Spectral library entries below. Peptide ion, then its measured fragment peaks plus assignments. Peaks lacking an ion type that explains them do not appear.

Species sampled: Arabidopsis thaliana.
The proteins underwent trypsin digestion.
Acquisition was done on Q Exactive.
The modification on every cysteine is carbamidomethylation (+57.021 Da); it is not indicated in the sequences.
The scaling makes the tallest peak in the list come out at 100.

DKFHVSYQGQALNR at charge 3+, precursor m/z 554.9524
402.246 23 y3
473.287 55 y4
500.264 14 a4
528.259 17 b4
601.346 20 y5
627.322 20 b5
641.339 17 y6-NH3
658.367 100 y6
769.396 24 y7-NH3
786.421 15 y7
ID confidence: 99%

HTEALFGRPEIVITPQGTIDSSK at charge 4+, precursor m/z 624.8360
436.205 6 y4
458.228 7 y9-NH3 2+
466.742 33 y9 2+
522.292 5 b14 3+
549.288 7 y5
552.279 5 b5
560.779 7 b10-H2O 2+
569.785 23 b10 2+
573.814 15 y11 2+
617.329 12 b11-H2O 2+
650.336 6 y6
666.859 28 b12-H2O 2+
675.867 100 b12 2+
689.338 4 y7-H2O
699.343 3 b6
707.361 42 y7
710.383 4 y20 3+
723.397 14 b13-H2O 2+
732.407 29 b13 2+
782.935 14 b14 2+
818.383 17 y8-NH3
835.416 14 y8
932.469 56 y9
1033.511 6 y10
1146.620 49 y11
1251.648 10 b11
1350.715 11 b12
ID confidence: 99%

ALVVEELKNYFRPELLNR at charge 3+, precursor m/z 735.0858
515.328 2 y4
640.684 15 y15 3+
661.354 9 y10 2+
673.708 16 y16 3+
725.403 14 y11 2+
729.406 3 parent-NH3 3+
741.429 6 y6
781.951 17 y12 2+
837.456 3 y13-H2O 2+
846.467 28 y13 2+
901.985 10 y14-H2O 2+
910.988 77 y14 2+
952.009 7 y15-NH3 2+
960.524 100 y15 2+
1001.547 2 y16-NH3 2+
1010.059 51 y16 2+
ID confidence: 99%